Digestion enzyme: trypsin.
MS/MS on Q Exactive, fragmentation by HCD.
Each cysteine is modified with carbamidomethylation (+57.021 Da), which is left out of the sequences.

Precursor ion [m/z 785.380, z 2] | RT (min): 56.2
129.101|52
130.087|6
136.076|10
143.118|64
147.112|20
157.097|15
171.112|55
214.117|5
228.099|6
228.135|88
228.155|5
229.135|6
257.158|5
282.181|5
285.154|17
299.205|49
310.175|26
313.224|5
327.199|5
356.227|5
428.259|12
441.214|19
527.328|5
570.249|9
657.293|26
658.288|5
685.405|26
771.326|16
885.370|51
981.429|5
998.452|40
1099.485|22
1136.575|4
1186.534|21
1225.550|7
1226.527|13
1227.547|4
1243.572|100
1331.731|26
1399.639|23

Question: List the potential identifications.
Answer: AVGVGSTLNNSEMYK, 99%

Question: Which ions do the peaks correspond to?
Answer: 129.101: y1-H2O | 130.087: y1-NH3 | 136.076: imm Y | 143.118: a2 | 147.112: y1 | 157.097: internal-VG | 171.112: b2 | 214.117: internal-GVG | 228.135: b3 | 299.205: a4 | 310.175: y2 | 327.199: b4 | 441.214: y3 | 570.249: y4 | 657.293: y5 | 771.326: y6 | 885.370: y7 | 981.429: y8-NH3 | 998.452: y8 | 1099.485: y9 | 1186.534: y10 | 1225.550: y11-H2O | 1226.527: y11-NH3 | 1243.572: y11 | 1399.639: y13

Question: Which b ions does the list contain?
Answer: b2, b3 and b4.

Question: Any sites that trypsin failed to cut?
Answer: No.

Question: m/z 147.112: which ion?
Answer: The peak at m/z 147.112 is assigned to y1, which represents the last residue (K), charge 1+.